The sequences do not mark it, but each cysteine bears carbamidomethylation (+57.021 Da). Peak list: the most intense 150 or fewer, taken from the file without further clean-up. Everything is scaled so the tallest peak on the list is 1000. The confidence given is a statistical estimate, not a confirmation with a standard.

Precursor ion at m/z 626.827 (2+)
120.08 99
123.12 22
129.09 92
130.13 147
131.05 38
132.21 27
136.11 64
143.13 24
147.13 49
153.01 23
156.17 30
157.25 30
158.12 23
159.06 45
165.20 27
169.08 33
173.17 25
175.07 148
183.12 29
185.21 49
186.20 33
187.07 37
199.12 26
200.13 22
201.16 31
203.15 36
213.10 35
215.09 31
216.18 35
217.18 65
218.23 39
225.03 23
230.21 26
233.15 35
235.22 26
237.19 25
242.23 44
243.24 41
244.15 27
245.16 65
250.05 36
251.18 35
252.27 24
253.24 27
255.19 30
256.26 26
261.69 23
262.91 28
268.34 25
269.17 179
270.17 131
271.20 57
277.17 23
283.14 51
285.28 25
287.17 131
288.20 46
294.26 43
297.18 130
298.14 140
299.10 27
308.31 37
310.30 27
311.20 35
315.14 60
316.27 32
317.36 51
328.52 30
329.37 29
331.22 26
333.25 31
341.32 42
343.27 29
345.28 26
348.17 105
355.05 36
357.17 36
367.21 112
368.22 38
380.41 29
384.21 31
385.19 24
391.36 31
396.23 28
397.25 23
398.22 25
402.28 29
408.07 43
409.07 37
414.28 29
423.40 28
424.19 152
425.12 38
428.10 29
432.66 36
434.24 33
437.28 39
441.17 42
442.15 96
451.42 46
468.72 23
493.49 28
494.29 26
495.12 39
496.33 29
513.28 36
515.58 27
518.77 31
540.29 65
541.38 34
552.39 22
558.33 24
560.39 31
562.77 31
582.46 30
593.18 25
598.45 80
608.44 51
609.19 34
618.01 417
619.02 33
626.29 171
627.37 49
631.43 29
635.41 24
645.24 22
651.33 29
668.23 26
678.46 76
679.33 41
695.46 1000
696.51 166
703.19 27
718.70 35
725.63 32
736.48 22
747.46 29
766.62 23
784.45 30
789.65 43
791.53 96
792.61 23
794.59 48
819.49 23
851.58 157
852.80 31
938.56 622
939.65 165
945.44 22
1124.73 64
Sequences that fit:
1. QWSGVPFYLR (confidence 99%)
PTMs: none; Monoisotopic mass: 1251.6400 Da; Matched intensity: 46%; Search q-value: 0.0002; Protein match: Glucose-6-phosphate 1-dehydrogenase (zwf, P57405); Location: 326-335
Matched peaks:
imm F	120.08
imm Y	136.11
imm W	159.06
y(1)	175.07
a(2)	287.17
b(2)-18	297.18
b(2)-17	298.14
b(2)	315.14
y(5)^2+	348.17
b(3)-18	384.21
b(3)	402.28
b(4)-17	442.15
y(3)	451.42
b(5)-18	540.29
b(5)	558.33
y(4)	598.45
prec-18^2+	618.01
y(5)-17	678.46
y(5)-17 isotope	679.33
y(5)	695.46
y(5) isotope	696.51
b(7)-18	784.45
y(6)	794.59
y(7)	851.58
y(8)	938.56
y(8) isotope	939.65
y(9)	1124.73

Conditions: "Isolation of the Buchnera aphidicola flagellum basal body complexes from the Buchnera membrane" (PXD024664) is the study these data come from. The specimen is from Buchnera aphidicola str. APS (Acyrthosiphon pisum). Tests a procedure to isolate flagellum basal body complexes from the membrane of the aphid endosymbiont Buchnera aphidicola. Samples were taken at five successive purification steps (lysate, pH 10, first spin, third spin, final pellet) and analysed by proteomics to follow the enrichment of flagellum-related proteins. Buchnera cells isolated from pea aphids, lysed (lysozyme, EDTA, Triton, DNase), pH 10, 5000g spins, 30,000g pellet in TET buffer; SDS-PAGE bands excised; C18 nanoLC-MS/MS on Orbitrap Fusion, HCD; SEQUEST/Proteome Discoverer. Conditions of this sample: strain: APS (symbiont of Acyrthosiphon pisum); material: Buchnera cells isolated from pea aphids; host: Acyrthosiphon pisum line LSR1, 4th instar. Peptides were generated by digestion with trypsin. Measurements were performed with Orbitrap Fusion as the instrument. Fragment masses are of low resolution, good to about 0.5 m/z.